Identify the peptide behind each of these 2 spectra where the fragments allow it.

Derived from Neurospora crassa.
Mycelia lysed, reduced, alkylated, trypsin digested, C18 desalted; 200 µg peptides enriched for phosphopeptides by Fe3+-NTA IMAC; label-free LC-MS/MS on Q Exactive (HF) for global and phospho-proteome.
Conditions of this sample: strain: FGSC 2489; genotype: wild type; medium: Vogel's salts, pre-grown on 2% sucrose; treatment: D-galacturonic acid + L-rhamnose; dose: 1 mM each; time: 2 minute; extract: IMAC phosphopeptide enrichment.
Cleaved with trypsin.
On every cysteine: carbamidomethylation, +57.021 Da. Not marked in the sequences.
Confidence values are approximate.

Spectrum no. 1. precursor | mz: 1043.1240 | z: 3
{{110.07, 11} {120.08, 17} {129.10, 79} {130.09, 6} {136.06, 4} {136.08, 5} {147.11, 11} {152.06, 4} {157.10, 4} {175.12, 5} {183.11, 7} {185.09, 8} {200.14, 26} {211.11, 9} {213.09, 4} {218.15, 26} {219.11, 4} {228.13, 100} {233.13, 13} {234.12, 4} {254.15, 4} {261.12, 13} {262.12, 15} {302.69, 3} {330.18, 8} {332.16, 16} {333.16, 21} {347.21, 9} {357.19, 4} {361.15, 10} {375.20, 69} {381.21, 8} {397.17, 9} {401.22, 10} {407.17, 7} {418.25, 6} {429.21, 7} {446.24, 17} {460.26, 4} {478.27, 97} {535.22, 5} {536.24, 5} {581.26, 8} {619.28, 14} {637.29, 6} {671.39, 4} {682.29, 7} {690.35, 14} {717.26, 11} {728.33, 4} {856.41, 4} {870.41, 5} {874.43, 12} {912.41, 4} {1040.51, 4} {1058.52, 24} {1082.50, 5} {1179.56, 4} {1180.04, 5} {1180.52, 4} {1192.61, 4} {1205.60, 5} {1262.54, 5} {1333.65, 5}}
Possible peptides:
  INFAKPPS[+79.9663]ASNT[+79.9663]PGHDGAFPSPSPDPYAK, uncertain, 55%
  INFAKPPSAS[+79.9663]NT[+79.9663]PGHDGAFPSPSPDPYAK, outside chance, 35%
  INFAKPPS[+79.9663]AS[+79.9663]NTPGHDGAFPSPSPDPYAK, outside chance, 5%
The site of the modification is ambiguous.
Observed mass: 3126.350 Da
Fragment ions (top candidate):
y1	147.11
y2	218.15
y3	381.21
y4	478.27
y6	690.35
y8	874.43
y10	1058.52
y13	1333.65
y17^2+	870.41
b2	228.13
b3	375.20
b4	446.24
b6	671.39
y1-H2O	129.10
y1-NH3	130.09
y4-H2O	460.26
y10-H2O	1040.51
b2-NH3	211.11
b3-H2O	357.19
b4-NH3	429.21
a2	200.14
a3	347.21
a4	418.25
int(PS-CO)	157.10
int(PS)	185.09
int(PD)	213.09
int(FA)	219.11
int(PY-CO)	233.13
int(NF-CO)	234.12
int(PY)	261.12
int(NF)	262.12
int(FPS)	332.16
int(NFA)	333.16
int(PSPD)	397.17
int(PGHD)	407.17
int(PSPSPD)	581.26
imm(H)	110.07
imm(F)	120.08
imm(Y)	136.08

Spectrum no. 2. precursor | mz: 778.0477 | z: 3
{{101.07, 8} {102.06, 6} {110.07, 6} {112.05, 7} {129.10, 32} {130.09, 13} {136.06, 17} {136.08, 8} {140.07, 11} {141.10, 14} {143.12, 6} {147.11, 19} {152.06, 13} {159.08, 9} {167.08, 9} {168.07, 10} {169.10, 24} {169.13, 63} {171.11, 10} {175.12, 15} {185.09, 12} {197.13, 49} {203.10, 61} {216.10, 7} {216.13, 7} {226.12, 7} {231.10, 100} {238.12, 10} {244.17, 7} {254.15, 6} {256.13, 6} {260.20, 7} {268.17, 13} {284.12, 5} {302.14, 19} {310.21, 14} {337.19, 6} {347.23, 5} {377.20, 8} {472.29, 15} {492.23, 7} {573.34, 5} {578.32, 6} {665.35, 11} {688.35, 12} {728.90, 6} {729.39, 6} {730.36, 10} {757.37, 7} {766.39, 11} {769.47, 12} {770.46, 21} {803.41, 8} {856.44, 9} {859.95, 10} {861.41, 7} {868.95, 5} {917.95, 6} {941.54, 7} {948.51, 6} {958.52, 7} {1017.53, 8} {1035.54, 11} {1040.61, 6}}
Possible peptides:
  TEAPVLSASQSKSS[+79.9663]LTSGSSSIK, favoured, 75%
  TEAPVLSASQSKS[+79.9663]SLTSGSSSIK, outside chance, 15%
The site of the modification is ambiguous.
Observed mass: 2331.121 Da
Fragment ions (top candidate):
y1	147.11
y2	260.20
y3	347.23
y6	578.32
y7	665.35
y8	766.39
y17^2+	861.41
y18^2+	917.95
b2	231.10
b3	302.14
b9	856.44
y1-H2O	129.10
y1-NH3	130.09
y10-H3PO4	948.51
y11-H3PO4	1035.54
y18-H3PO4^2+	868.95
b3-H2O	284.12
a2	203.10
int(APV)	268.17
int(PVL)	310.21
imm(Q)	101.07
imm(E)	102.06